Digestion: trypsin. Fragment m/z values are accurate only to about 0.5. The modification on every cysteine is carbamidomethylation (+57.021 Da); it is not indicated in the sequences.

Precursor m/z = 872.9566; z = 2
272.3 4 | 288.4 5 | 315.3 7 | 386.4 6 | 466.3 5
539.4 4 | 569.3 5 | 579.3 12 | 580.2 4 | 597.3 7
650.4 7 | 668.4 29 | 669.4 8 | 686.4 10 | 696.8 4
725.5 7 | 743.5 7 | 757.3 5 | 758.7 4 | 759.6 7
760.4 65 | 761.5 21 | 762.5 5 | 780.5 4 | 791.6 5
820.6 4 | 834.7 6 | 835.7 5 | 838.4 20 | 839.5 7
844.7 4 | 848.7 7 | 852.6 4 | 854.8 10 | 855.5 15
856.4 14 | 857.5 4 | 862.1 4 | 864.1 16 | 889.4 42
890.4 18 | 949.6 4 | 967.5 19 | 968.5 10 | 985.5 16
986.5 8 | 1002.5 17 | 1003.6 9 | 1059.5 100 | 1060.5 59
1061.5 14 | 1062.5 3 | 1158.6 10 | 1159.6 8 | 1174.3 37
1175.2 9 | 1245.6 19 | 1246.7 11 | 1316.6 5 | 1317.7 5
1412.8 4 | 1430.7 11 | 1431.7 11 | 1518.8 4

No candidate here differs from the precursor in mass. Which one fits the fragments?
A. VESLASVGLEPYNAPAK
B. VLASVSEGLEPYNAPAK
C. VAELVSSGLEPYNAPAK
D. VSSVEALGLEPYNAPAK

Candidate A. Matched b and y ion counts: 16 for A, 12 for B, 12 for C and 12 for D.

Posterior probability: 99%
Labelled peaks: 315.3 = y3 +PAK; 386.4 = y4 +A; 760.4 = y7 +PYN; 889.4 = y8 +E; 1002.5 = y9 +L; 1059.5 = y10 +G; 1158.6 = y11 +V; 1316.6 = y13 +AS; 686.4 = b7; 743.5 = b8 +G; 985.5 = b10 +LE; 1430.7 = b14; 569.3 = b6-H2O; 668.4 = b7-H2O; 725.5 = b8-H2O; 838.4 = b9-H2O; 967.5 = b10-H2O; 1245.6 = y12 or b12; 864.1 = precursor-H2O^2+; 669.4 = b7-H2O M+1; 761.5 = y7 M+1; 839.5 = b9-H2O M+1; 890.4 = y8 M+1; 968.5 = b10-H2O M+1; 986.5 = b10 M+1; 1003.6 = y9 M+1; 1060.5 = y10 M+1; 1159.6 = y11 M+1; 1317.7 = y13 M+1; 1431.7 = b14 M+1